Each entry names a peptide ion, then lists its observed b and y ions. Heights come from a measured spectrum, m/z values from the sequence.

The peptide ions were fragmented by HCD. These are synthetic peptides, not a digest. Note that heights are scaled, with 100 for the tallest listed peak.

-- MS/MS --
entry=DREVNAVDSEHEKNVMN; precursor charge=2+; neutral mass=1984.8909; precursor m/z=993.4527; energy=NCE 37
                  m/z    relative abundance            annotation
=================================================================
              133.061                     4                    y1
              264.101                    12                    y2
              272.135                     9                    b2
              401.178                    11                    b3
              500.246                     8                    b4
              605.308                    15                    y5
              614.289                    17                    b5
              626.781                    49                 b11++
              685.326                    23                    b6
              691.303                    48                 b12++
              755.350                    43                 b13++
              784.395                    34                    b7
              812.372                    50                 b14++
              861.906                    27                 b15++
              871.409                     7                    y7
              899.422                   100                    b8
              927.426                    14                 b16++
              986.454                    14                    b9
             1087.484                    36                    y9
             1115.496                    81                   b10
             1252.555                    14                   b11
             1381.598                     8                   b12

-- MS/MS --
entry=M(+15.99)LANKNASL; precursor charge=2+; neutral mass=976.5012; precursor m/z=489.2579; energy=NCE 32
                  m/z    relative abundance            annotation
=================================================================
              132.102                    71                    y1
              219.134                    82                    y2
              261.127                    74                    b2
              290.171                     4                    y3
              332.164                    41                    b3
              344.676                     7                  b6++
              380.195                    10                  b7++
              404.214                     5                    y4
              423.711                     6                  b8++
              446.207                    12                    b4
              532.309                    31                    y5
              574.302                    14                    b5
              646.352                    46                    y6
              688.345                    23                    b6
              717.389                   100                    y7
              759.382                    37                    b7
              830.473                    13                    y8
              846.414                    11                    b8

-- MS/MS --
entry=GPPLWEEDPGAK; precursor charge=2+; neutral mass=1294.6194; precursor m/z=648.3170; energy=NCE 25
                  m/z    relative abundance            annotation
=================================================================
              147.113                     4                    y1
              155.081                    57                    b2
              218.150                     1                    y2
              252.134                    30                    b3
              275.171                     2                    y3
              365.218                    29                    b4
              372.224                   100                    y4
              487.251                     7                    y5
              551.298                    28                    b5
              571.280                    22                 y10++
              616.294                    15                    y6
              619.806                    12                 y11++
              680.340                     9                    b6
              745.336                    41                    y7
              809.383                     4                    b7
              924.410                    27                    b8
              931.416                    65                    y8
             1044.500                    17                    y9
             1141.552                   100                   y10
             1149.521                     2                   b11

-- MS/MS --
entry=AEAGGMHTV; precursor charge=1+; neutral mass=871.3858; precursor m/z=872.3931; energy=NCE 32
                  m/z    relative abundance            annotation
=================================================================
              219.134                     7                    y2
              356.193                   100                    y3
              386.167                    13                    b5
              487.233                     8                    y4
              517.208                    18                    b6
              544.255                    11                    y5
              601.276                    20                    y6
              654.266                    98                    b7
              672.313                    41                    y7
              755.314                    65                    b8

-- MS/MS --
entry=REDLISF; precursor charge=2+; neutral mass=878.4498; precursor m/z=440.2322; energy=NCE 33
                  m/z    relative abundance            annotation
=================================================================
              166.086                    87                    y1
              253.118                    51                    y2
              286.151                     2                    b2
              357.693                     2                  b6++
              401.178                    72                    b3
              514.262                   100                    b4
              627.346                    51                    b5
              714.378                    16                    b6

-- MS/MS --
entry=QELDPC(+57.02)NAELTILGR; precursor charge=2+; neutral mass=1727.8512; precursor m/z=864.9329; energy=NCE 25
                  m/z    relative abundance            annotation
=================================================================
              175.119                     2                    y1
              232.140                    16                    y2
              258.108                    21                    b2
              345.224                    17                    y3
              371.193                    13                    b3
              458.309                     9                    y4
              486.219                    25                    b4
              559.356                    14                    y5
              583.272                     2                    b5
              622.327                    81                 y11++
              672.440                     9                    y6
              679.840                    11                 y12++
              736.382                     5                 y13++
              800.904                     1                 y14++
              801.483                    14                    y7
              857.346                     1                    b7
              872.520                    12                    y8
              928.383                     2                    b8
              986.563                    13                    y9
             1057.426                     2                    b9
             1146.594                     6                   y10
             1170.510                     2                   b10
             1243.646                   100                   y11
             1271.557                     2                   b11
             1358.673                    24                   y12
             1384.641                     2                   b12
             1471.757                    15                   y13
             1497.725                     1                   b13